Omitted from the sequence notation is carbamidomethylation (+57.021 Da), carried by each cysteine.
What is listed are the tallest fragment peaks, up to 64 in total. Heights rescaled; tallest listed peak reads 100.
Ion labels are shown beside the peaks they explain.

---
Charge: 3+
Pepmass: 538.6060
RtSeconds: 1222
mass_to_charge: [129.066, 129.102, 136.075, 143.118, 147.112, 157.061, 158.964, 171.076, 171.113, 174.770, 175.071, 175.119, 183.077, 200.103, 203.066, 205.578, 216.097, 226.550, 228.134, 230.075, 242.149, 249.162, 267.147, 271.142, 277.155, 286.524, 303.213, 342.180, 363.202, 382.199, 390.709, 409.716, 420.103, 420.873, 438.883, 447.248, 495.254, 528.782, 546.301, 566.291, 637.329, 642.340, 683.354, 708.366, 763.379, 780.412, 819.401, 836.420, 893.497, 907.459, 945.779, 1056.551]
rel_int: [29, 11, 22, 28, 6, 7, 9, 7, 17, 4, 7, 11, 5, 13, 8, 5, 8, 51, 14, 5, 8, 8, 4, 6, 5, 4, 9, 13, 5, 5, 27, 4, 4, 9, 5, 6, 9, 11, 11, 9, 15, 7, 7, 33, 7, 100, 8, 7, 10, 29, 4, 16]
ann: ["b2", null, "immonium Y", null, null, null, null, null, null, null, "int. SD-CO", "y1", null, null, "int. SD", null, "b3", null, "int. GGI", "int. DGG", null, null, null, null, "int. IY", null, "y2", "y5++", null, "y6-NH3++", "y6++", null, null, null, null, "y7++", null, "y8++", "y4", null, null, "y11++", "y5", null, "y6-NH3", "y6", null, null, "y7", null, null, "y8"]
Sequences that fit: {"GASDGGIYIPHNEKR": "very high"}
Modified residues: none; Theoretical neutral mass: 1612.7958 Da; Bonds covered: 10 of 14; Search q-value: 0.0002; Order not shown by the fragments: G1-A2, G5-I7, N12-E13
Further peaks fit a co-eluting peptide: AVAQAAAGSGFK, charge 2, m/z 539.29; its peaks: y1 at 147.112; b2 at 171.113; b3 at 242.149; y5 at 495.254; y6 at 566.291; y7 at 637.329; y8 at 708.366; y9 at 836.420; y10 at 907.459

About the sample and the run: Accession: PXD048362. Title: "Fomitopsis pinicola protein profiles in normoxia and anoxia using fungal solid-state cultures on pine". In terms of species, the sample is from Fomitopsis pinicola. Enzyme: trypsin. For these measurements the instrument was Orbitrap Exploris 480.